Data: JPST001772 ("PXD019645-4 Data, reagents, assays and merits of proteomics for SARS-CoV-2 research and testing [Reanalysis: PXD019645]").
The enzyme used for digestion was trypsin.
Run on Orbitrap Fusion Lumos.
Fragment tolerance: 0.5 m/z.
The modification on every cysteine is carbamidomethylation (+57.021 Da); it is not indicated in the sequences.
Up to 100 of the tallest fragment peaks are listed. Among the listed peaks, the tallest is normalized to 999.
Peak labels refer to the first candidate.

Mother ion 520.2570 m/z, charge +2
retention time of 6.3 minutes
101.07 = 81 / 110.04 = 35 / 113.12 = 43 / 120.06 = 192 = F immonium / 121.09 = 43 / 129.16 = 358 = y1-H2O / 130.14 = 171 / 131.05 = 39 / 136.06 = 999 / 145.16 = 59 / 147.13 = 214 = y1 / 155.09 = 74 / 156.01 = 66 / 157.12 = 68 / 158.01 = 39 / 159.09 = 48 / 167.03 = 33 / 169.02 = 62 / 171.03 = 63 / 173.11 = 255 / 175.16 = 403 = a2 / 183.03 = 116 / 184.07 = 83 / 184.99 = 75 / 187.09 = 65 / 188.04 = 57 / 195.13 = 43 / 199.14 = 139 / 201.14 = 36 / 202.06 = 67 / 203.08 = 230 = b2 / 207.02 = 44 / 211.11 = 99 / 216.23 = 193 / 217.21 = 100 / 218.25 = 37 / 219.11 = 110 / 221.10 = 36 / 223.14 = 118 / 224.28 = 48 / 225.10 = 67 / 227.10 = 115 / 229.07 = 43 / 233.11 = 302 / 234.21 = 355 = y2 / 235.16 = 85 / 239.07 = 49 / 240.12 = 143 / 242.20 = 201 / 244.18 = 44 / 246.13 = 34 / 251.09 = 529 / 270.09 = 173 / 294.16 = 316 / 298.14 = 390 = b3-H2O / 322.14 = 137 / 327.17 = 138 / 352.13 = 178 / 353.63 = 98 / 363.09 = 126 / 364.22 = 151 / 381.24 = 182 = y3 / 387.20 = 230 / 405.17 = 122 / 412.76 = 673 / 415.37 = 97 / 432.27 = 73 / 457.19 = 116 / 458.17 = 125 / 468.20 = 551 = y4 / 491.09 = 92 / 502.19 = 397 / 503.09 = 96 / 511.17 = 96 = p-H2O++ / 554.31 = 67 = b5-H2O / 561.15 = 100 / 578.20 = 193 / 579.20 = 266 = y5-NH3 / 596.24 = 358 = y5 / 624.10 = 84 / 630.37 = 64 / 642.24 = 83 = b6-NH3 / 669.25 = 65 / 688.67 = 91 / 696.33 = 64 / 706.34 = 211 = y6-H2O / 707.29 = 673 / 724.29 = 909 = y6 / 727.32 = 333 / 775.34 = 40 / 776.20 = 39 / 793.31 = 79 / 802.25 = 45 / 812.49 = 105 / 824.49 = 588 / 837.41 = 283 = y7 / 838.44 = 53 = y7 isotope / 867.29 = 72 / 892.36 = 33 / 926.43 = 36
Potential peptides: {"DSIQQSFSK": "99%"}
Molecular formula: C44H70N12O17; Precursor error: +1.2 ppm; Cleavages seen: 7 of 8; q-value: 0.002; Neutral mass: 1038.499 Da; Order not fixed by the main ion series: D1-S2